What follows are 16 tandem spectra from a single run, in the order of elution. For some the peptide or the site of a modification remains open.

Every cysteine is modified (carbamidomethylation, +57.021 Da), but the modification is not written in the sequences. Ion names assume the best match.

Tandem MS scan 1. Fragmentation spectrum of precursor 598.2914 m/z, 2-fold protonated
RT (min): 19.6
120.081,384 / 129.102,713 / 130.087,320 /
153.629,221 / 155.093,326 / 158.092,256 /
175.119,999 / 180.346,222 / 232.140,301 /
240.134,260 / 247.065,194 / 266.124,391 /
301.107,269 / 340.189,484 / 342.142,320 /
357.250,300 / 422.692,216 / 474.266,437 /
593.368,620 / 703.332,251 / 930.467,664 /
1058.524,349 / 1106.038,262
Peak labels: 175.119 = y1 +R, 474.266 = y4 +IAD, 703.332 = y6 +ND, 930.467 = y8 +NI, 1058.524 = y9 +Q, 266.124 = b2 +HQ, 158.092 = y1-NH3
Possible identities: {"HQNINDIADR": "99%"}
Mass error: -4.9 ppm

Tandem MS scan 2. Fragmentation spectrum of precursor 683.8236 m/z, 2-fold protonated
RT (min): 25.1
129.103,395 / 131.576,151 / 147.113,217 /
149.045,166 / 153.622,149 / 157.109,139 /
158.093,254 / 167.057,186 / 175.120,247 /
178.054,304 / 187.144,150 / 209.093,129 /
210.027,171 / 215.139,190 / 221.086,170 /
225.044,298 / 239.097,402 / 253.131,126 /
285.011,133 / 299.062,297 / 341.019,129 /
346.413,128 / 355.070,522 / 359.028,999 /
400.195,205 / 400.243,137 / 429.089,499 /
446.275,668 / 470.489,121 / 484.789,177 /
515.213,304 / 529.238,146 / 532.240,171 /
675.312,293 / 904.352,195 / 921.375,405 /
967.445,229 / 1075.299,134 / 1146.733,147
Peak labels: 175.120 = y1 +R, 446.275 = y4 +ITG, 967.445 = y9, 400.195 = b3 +RQD, 529.238 = b4 +E, 921.375 = b8, 157.109 = y1-H2O, 158.093 = y1-NH3, 904.352 = b8-NH3, 675.312 = precursor-NH3++
Possible identities: {"RQDEYGGDITGR": "90%"}
Mass error: +3.9 ppm

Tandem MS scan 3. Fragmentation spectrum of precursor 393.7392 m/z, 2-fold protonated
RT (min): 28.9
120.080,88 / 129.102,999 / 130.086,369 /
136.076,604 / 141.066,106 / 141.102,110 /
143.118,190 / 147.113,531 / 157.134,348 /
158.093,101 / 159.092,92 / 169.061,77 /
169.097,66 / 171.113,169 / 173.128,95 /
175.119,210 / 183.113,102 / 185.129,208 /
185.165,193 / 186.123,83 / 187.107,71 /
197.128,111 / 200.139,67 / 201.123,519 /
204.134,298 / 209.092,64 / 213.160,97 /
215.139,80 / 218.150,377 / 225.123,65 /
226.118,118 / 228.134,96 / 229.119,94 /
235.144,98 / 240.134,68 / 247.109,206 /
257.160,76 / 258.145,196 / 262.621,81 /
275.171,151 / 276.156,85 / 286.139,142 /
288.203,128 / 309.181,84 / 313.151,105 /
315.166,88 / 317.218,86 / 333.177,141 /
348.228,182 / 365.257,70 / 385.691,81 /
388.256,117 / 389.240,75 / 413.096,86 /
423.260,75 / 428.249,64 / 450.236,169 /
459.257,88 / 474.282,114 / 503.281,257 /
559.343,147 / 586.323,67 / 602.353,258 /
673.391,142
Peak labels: 147.113 = y1 +K, 218.150 = y2 +A, 333.177 = y3 +D, 503.281 = y5 +GI, 602.353 = y6 +V, 673.391 = y7 +A, 185.129 = b2 +IA, 129.102 = y1-H2O, 130.086 = y1-NH3, 200.139 = y2-H2O, 201.123 = y2-NH3, 315.166 = y3-H2O, 428.249 = y4-H2O, 157.134 = a2, 228.134 = AVG internal, 286.139 = GID internal
Possible identities: {"IAVGIDAK": "99%"}
Mass error: -1.1 ppm

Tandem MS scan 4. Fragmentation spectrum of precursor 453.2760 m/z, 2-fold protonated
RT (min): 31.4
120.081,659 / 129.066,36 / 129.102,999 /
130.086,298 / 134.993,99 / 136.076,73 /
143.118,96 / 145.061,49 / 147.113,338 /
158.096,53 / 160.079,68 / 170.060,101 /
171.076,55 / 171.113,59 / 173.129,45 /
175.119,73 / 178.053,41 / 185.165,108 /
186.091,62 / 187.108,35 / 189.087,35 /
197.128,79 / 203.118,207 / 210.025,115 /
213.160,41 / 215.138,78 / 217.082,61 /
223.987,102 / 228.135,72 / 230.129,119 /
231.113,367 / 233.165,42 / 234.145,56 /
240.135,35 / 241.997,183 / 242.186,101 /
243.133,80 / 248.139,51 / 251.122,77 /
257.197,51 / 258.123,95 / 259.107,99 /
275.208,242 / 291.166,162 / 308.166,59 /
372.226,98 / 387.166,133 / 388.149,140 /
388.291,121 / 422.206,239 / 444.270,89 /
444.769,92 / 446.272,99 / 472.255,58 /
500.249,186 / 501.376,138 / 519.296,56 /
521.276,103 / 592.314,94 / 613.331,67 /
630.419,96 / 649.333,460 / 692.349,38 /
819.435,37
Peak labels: 147.113 = y1 +K, 275.208 = y2 +K, 388.291 = y3 +L, 501.376 = y4 +L, 630.419 = y5 +E, 129.102 = y1-H2O, 130.086 = y1-NH3, 257.197 = y2-H2O, 258.123 = b2-H2O, 259.107 = b2-NH3, 387.166 = b3-H2O, 388.149 = b3-NH3, 500.249 = b4-H2O, 613.331 = b5-H2O, 248.139 = a2, 444.270 = precursor-H2O++, 120.081 = F immonium, 444.769 = precursor-H2O++ isotope
Possible identities: {"QFELLKK": "99%"}
Mass error: -0.8 ppm

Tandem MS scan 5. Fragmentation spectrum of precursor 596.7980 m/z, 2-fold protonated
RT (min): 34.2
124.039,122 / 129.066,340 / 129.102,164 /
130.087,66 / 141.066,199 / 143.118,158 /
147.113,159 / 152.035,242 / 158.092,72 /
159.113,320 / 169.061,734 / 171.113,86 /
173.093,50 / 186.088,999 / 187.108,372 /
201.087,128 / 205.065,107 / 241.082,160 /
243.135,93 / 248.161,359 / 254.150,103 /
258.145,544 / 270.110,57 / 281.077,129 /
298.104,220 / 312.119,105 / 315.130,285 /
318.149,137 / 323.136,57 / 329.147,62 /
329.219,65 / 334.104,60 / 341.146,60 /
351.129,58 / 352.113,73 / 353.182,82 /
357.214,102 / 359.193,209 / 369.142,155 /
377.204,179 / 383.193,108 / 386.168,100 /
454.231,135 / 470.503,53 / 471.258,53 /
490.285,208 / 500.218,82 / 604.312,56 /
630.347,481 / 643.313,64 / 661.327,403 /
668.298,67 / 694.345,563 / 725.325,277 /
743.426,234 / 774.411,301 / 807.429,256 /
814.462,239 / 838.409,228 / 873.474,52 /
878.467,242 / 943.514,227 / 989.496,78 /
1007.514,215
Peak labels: 147.113 = y1 +K, 248.161 = y2 +T, 377.204 = y3 +E, 490.285 = y4 +I, 694.345 = y6 +GM(+15.99), 807.429 = y7 +L, 878.467 = y8 +A, 1007.514 = y9 +E, 186.088 = b2 +GQ, 315.130 = b3 +E, 386.168 = b4 +A, 129.102 = y1-H2O, 130.087 = y1-NH3, 359.193 = y3-H2O, 630.347 = y6-CH4SO, 743.426 = y7-CH4SO, 943.514 = y9-CH4SO, 989.496 = y9-H2O, 169.061 = b2-NH3, 298.104 = b3-NH3, 369.142 = b4-NH3, 158.092 = a2, 143.118 = LG-CO internal, 171.113 = LG internal, 173.093 = EA-CO internal, 201.087 = EA internal, 205.065 = GM(+15.99) internal, 243.135 = IE internal, 318.149 = LGM(+15.99) internal, 329.147 = QEA internal
Possible identities: {"GQEALGM(+15.99)IETK": "99%"}
Mass error: +0.8 ppm

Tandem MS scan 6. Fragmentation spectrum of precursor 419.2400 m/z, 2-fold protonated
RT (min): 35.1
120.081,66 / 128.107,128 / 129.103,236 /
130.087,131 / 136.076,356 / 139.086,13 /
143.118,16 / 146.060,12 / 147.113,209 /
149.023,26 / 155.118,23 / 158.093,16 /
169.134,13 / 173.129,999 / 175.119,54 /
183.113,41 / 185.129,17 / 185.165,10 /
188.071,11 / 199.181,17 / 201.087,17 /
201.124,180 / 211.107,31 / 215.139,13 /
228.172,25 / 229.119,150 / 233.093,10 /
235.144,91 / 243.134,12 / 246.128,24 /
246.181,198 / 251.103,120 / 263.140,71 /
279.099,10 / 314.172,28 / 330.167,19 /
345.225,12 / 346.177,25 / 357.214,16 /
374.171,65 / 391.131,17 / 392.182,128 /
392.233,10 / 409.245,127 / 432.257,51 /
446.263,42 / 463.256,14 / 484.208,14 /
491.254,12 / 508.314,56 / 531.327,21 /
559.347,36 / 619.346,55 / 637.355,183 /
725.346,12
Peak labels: 147.113 = y1 +K, 246.181 = y2 +V, 409.245 = y3 +Y, 508.314 = y4 +V, 637.355 = y5 +E, 201.124 = b2 +SI, 330.167 = b3 +E, 129.103 = y1-H2O, 130.087 = y1-NH3, 228.172 = y2-H2O, 619.346 = y5-H2O, 183.113 = b2-H2O, 173.129 = a2, 211.107 = EV-H2O internal, 215.139 = IE-CO internal, 229.119 = EV internal, 235.144 = VY-CO internal, 243.134 = IE internal, 263.140 = VY internal, 374.171 = EVY-H2O internal, 392.182 = EVY internal, 491.254 = EVYV internal, 136.076 = Y immonium
Possible identities: {"SIEVYVK": "98%"}
Mass error: +1.3 ppm

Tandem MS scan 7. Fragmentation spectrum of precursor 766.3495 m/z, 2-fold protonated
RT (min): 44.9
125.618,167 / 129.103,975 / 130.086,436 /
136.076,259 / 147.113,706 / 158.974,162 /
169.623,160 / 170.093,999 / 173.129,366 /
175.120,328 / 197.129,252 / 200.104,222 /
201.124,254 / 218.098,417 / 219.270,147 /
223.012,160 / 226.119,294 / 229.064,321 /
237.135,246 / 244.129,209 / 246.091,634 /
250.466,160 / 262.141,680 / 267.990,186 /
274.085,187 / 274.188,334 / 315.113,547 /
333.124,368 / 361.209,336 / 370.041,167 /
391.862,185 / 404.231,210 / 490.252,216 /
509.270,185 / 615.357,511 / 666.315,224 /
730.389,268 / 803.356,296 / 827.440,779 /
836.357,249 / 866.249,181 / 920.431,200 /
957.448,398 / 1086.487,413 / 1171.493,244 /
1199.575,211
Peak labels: 147.113 = y1 +K, 262.141 = y2 +D, 361.209 = y3 +V, 490.252 = y4 +E, 957.448 = y8, 1086.487 = y9 +E, 1199.575 = y10 +I, 246.091 = b2 +NM, 333.124 = b3 +S, 1171.493 = b10, 129.103 = y1-H2O, 130.086 = y1-NH3, 244.129 = y2-H2O, 803.356 = y7-NH3, 229.064 = b2-NH3, 315.113 = b3-H2O, 218.098 = a2, 173.129 = SI-CO internal, 200.104 = QA internal, 201.124 = SI internal
Possible identities: {"NMSIEHQAMEVDK": "99%"}
Mass error: +2.5 ppm

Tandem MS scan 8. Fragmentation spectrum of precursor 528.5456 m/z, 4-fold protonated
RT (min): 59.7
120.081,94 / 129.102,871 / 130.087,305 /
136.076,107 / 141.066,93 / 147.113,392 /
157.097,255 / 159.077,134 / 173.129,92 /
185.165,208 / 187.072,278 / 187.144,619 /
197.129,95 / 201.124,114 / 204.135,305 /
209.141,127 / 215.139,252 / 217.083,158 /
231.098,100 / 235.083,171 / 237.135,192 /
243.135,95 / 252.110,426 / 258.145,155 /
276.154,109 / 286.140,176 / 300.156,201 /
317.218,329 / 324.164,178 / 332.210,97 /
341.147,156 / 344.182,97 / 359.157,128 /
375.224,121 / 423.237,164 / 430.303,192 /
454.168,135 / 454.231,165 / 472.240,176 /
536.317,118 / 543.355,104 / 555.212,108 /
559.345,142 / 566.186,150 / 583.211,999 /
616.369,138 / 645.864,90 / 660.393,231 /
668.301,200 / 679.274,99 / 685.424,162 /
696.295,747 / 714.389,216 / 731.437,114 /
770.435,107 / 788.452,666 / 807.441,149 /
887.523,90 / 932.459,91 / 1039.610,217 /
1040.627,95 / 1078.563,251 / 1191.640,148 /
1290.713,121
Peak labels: 147.113 = y1 +K, 276.154 = y2 +E, 375.224 = y3 +V, 1078.563 = y9, 1191.640 = y10 +I, 1290.713 = y11 +V, 645.864 = y11++, 714.389 = y12++ +H, 807.441 = y14++ +SV, 157.097 = b2 +VG, 286.140 = b3 +E, 130.087 = y1-NH3, 472.240 = y4-H2O, 129.102 = a2, 258.145 = a3, 300.156 = GEL internal, 324.164 = SVH internal, 423.237 = VSVH internal
Possible identities: {"VGELVSVHVIPRPHTDVEK": "50%", "VGEVISVHVIPRPHTDVEK": "45%"}
The fragments do not clearly separate these candidates.
Looks chimeric with: NHSDEIVGATEIIGK, charge 3, m/z 528.27; its peaks: 204.135 = y2, 252.110 = b2, 317.218 = y3, 430.303 = y4, 454.168 = b4, 559.345 = y5, 583.211 = b5, 660.393 = y6, 696.295 = b6, 788.452 = y8, 887.523 = y9

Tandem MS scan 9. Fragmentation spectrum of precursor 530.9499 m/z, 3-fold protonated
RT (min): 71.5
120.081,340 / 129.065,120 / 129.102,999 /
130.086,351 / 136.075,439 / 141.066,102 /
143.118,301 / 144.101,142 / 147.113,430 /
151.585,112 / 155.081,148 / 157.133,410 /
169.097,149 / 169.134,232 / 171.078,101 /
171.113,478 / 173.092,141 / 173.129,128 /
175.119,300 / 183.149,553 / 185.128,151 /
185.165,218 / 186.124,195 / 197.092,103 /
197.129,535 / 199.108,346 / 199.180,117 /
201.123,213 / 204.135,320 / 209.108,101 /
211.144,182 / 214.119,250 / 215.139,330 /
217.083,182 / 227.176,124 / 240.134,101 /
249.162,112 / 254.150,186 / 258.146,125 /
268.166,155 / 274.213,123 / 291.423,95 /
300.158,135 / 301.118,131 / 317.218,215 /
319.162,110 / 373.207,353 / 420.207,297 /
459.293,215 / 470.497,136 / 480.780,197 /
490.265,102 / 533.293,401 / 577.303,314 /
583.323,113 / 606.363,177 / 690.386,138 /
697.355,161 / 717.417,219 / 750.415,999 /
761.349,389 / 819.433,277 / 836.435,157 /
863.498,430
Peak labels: 147.113 = y1 +K, 204.135 = y2 +G, 319.162 = y3 +D, 420.207 = y4 +T, 533.293 = y5 +L, 717.417 = y7 +AI, 258.146 = b2 +KE, 761.349 = b6, 129.102 = y1-H2O, 130.086 = y1-NH3, 186.124 = y2-H2O, 240.134 = b2-H2O, 697.355 = b6-CH4SO
Possible identities: {"KEM(+15.99)LQDIAILTDGK": "99%"}
Mass error: -3.5 ppm

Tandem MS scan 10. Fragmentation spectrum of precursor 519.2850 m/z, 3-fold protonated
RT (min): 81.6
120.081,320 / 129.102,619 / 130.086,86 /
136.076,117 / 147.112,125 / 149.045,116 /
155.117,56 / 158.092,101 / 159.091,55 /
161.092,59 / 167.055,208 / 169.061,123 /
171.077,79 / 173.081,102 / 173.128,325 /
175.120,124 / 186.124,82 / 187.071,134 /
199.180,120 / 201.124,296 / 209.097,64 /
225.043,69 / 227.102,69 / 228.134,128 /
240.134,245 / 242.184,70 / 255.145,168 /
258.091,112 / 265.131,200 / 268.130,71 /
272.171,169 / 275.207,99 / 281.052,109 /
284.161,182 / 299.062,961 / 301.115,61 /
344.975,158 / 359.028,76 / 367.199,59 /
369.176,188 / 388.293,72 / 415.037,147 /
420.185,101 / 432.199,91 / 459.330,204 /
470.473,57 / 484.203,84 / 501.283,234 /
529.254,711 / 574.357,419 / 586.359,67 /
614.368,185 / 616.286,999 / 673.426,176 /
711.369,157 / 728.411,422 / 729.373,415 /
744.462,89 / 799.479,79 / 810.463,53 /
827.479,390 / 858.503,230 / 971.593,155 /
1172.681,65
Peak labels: 175.120 = y1 +R, 272.171 = y2 +P, 432.199 = y3 +C, 529.254 = y4 +P, 265.131 = y4++, 616.286 = y5 +S, 729.373 = y6 +L, 186.124 = b2 +KG, 501.283 = b5 +PAF, 614.368 = b6 +L, 728.411 = b7 +N, 827.479 = b8 +V, 158.092 = y1-NH3, 255.145 = y2-NH3, 810.463 = b8-NH3, 799.479 = a8, 120.081 = F immonium
Possible identities: {"KGPAFLNVLSPCPR": "99%"}
Mass error: -0.6 ppm

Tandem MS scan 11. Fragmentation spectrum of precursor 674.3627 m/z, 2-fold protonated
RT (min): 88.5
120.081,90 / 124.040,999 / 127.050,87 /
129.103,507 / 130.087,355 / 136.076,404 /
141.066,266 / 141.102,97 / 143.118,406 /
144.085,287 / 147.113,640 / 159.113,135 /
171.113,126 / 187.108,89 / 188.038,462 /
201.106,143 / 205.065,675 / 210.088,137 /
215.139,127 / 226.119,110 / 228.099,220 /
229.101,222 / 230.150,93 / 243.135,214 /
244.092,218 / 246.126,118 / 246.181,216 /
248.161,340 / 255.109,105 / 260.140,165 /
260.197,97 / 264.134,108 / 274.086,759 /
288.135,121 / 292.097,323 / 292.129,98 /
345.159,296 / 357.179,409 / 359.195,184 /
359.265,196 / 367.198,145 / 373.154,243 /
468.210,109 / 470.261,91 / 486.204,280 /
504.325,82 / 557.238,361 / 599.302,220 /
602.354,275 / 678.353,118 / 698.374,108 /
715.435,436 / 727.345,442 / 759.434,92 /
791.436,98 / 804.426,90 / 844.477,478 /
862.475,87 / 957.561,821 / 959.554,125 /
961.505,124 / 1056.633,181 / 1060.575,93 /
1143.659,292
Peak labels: 147.113 = y1 +K, 246.181 = y2 +V, 359.265 = y3 +L, 602.354 = y5 +NE, 715.435 = y6 +L, 844.477 = y7 +E, 957.561 = y8 +L, 1056.633 = y9 +V, 1143.659 = y10 +S, 205.065 = b2 +GM(+15.99), 292.097 = b3 +S, 129.103 = y1-H2O, 130.087 = y1-NH3, 141.066 = b2-CH4SO, 228.099 = b3-CH4SO, 274.086 = b3-H2O, 373.154 = b4-H2O, 357.179 = ELN internal, 470.261 = LELN internal
Possible identities: {"GM(+15.99)SVLELNELVK": "99%"}
Mass error: -0.5 ppm

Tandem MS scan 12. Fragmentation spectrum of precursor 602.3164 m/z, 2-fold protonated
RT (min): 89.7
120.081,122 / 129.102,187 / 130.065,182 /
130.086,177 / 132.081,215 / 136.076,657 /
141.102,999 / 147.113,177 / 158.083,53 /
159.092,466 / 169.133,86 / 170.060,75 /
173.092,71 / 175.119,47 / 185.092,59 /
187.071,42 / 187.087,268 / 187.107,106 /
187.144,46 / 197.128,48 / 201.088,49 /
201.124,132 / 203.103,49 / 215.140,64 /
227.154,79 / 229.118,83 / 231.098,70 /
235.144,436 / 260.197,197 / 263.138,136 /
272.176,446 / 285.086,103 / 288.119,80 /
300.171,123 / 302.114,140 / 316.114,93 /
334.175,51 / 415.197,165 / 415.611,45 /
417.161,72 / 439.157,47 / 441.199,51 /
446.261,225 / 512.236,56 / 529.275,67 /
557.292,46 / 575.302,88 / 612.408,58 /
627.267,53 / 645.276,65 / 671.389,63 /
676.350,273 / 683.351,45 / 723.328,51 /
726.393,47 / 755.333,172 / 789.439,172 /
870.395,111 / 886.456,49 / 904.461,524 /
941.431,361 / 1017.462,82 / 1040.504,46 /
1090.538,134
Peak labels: 147.113 = y1 +K, 260.197 = y2 +L, 446.261 = y4 +GE, 575.302 = y5 +E, 676.350 = y6 +T, 789.439 = y7 +I, 904.461 = y8 +D, 1090.538 = y9 +W, 300.171 = b2 +LW, 415.197 = b3 +D, 129.102 = y1-H2O, 130.086 = y1-NH3, 557.292 = y5-H2O, 886.456 = y8-H2O, 272.176 = a2, 288.119 = TEG internal, 316.114 = EGE internal, 417.161 = TEGE internal, 159.092 = W immonium
Possible identities: {"LWDITEGELK": "99%"}
Mass error: -0.0 ppm

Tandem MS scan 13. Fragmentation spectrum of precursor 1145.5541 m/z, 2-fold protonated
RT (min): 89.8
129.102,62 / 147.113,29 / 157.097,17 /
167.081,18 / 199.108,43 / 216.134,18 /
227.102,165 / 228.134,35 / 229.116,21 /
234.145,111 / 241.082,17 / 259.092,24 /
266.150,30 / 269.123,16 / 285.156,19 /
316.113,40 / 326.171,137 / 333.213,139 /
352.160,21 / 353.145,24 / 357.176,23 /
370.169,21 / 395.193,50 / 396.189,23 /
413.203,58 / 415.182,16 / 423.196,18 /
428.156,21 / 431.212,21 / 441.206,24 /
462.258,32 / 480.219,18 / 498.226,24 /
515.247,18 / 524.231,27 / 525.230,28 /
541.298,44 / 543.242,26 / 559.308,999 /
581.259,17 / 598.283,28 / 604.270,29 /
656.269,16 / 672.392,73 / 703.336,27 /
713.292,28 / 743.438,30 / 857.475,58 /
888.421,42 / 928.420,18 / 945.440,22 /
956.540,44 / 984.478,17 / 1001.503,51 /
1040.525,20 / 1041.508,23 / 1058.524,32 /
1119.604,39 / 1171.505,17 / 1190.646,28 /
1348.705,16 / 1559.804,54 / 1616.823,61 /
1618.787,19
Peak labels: 147.113 = y1 +K, 234.145 = y2 +S, 333.213 = y3 +V, 462.258 = y4 +E, 559.308 = y5 +P, 672.392 = y6 +I, 857.475 = y8 +NA, 956.540 = y9 +V, 1119.604 = y10 +Y, 1190.646 = y11 +A, 1348.705 = y13 +GT, 1559.804 = y16 +PGG, 1616.823 = y17 +G, 228.134 = b3 +AGV, 357.176 = b4 +E, 543.242 = b6 +EG, 1171.505 = b14, 129.102 = y1-H2O, 216.134 = y2-H2O, 541.298 = y5-H2O, 525.230 = b6-H2O, 656.269 = b7-H2O, 713.292 = b8-H2O, 515.247 = a6, 157.097 = GV internal, 199.108 = PE-CO internal, 227.102 = PE internal, 229.116 = VE internal, 241.082 = EE-H2O internal, 259.092 = EE internal, 269.123 = GPGG internal, 285.156 = VNA internal, 316.113 = EEG internal, 326.171 = PEV internal, 370.169 = PGGGT internal, 413.203 = PEVS internal, 415.182 = GVEE internal, 441.206 = PGGGTA internal
Possible identities: {"AGVEEGMGPGGGTAYVNAIPEVSK": "99%"}
Mass error: -0.5 ppm

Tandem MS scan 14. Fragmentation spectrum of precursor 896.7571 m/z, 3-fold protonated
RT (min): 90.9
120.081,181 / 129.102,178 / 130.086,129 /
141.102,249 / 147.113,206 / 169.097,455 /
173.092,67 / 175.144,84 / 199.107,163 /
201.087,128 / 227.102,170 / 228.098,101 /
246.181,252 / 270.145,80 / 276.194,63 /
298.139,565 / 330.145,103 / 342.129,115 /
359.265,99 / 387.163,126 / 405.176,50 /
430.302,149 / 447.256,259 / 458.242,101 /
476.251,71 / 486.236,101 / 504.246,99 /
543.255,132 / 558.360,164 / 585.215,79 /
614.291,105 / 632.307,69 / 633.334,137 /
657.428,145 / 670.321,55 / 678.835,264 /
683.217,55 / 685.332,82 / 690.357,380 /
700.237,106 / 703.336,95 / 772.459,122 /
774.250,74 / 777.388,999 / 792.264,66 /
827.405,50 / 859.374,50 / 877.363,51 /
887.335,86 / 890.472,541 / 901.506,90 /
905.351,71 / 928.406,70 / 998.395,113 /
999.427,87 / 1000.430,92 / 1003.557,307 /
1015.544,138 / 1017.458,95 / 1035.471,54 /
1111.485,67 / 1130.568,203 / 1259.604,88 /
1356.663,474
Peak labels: 147.113 = y1 +K, 246.181 = y2 +V, 359.265 = y3 +I, 430.302 = y4 +A, 558.360 = y5 +Q, 657.428 = y6 +V, 772.459 = y7 +D, 901.506 = y8 +E, 1015.544 = y9 +N, 1130.568 = y10 +D, 1259.604 = y11 +E, 1356.663 = y12 +P, 678.835 = y12++, 827.405 = y15++ +PAE, 201.087 = b2 +EA, 405.176 = b4 +FG, 504.246 = b5 +V, 632.307 = b7 +GA, 703.336 = b8 +A, 1035.471 = b12, 129.102 = y1-H2O, 130.086 = y1-NH3, 670.321 = y12-NH3++, 330.145 = b3-H2O, 387.163 = b4-H2O, 486.236 = b5-H2O, 543.255 = b6-H2O, 614.291 = b7-H2O, 685.332 = b8-H2O, 1017.458 = b12-H2O, 173.092 = a2, 476.251 = a5, 141.102 = AP-CO internal, 169.097 = AP internal, 199.107 = EP-CO internal, 227.102 = EP internal, 298.139 = PAE internal, 342.129 = PED internal, 585.215 = PEDNE internal, 700.237 = PEDNED internal, 120.081 = F immonium
Possible identities: {"EAFGVGAASSSAPAEPEDNEDVQAIVK": "99%"}
Mass error: -2.5 ppm

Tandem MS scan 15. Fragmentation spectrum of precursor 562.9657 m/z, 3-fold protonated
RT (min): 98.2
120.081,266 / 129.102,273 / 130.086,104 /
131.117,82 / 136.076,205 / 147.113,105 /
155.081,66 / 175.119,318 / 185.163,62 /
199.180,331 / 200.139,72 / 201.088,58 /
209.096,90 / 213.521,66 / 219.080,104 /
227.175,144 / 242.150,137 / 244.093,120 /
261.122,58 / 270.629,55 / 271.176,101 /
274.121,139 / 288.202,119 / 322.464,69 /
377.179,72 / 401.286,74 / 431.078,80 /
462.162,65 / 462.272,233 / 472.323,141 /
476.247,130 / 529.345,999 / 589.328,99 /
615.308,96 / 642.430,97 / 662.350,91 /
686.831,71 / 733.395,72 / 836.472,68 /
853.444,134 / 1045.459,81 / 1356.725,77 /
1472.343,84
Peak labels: 175.119 = y1 +R, 288.202 = y2 +L, 401.286 = y3 +L, 472.323 = y4 +A, 529.345 = y5 +G, 642.430 = y6 +I, 227.175 = b2 +LL, 1045.459 = b10, 271.176 = y2-NH3, 199.180 = a2, 219.080 = AM(+15.99) internal, 242.150 = IGA internal, 244.093 = DQ internal, 462.162 = DQAM(+15.99) internal
Possible identities: {"LLDQAM(+15.99)AGDNIGALLR": "90%"}
Mass error: -1.1 ppm

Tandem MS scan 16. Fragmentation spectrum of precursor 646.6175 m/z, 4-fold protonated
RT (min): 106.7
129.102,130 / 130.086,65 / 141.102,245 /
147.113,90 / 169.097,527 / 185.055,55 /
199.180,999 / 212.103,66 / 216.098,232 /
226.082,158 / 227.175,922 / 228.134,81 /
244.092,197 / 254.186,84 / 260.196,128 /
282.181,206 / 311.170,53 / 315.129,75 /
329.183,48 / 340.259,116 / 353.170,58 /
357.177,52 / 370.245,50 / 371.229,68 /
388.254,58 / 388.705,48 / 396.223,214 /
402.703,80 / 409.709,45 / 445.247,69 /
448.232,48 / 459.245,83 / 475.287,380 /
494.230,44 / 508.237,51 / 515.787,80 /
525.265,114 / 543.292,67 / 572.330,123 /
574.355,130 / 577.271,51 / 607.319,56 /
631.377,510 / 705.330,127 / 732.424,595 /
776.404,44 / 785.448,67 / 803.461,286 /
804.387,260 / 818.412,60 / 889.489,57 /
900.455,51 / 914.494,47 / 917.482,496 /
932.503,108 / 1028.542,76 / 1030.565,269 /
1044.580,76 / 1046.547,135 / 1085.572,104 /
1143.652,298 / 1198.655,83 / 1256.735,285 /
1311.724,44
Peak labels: 147.113 = y1 +K, 260.196 = y2 +L, 388.254 = y3 +Q, 475.287 = y4 +S, 574.355 = y5 +V, 631.377 = y6 +G, 732.424 = y7 +T, 803.461 = y8 +A, 932.503 = y9 +E, 1046.547 = y10 +N, 227.175 = b2 +LL, 340.259 = b3 +L, 1044.580 = b9, 1143.652 = b10 +V, 572.330 = b10++, 1256.735 = b11 +I, 129.102 = y1-H2O, 130.086 = y1-NH3, 370.245 = y3-H2O, 371.229 = y3-NH3, 785.448 = y8-H2O, 914.494 = y9-H2O, 1028.542 = y10-H2O, 607.319 = y12-NH3++, 199.180 = a2, 141.102 = PA-CO internal, 169.097 = PA internal, 212.103 = PN internal, 216.098 = SQ internal, 226.082 = NE-H2O internal, 228.134 = QV internal, 244.092 = NE internal, 282.181 = IPA internal, 311.170 = PNV internal, 315.129 = NEA internal, 329.183 = SQL internal, 357.177 = EQV internal, 396.223 = PAIN internal, 448.232 = PNVH internal, 525.265 = PAINE internal, 577.271 = PNVHE internal, 705.330 = PNVHEQ internal
Possible identities: {"LLLPNVHEQVIPAINEATGVSQLK": "99%"}
Mass error: -0.9 ppm

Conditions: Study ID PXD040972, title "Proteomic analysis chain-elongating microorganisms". Experimental condition: organism: Clostridium kluyveri-dominated enrichment culture; material: cell pellet; medium: mineral medium. The protease used was trypsin. Measured on Q Exactive (HCD).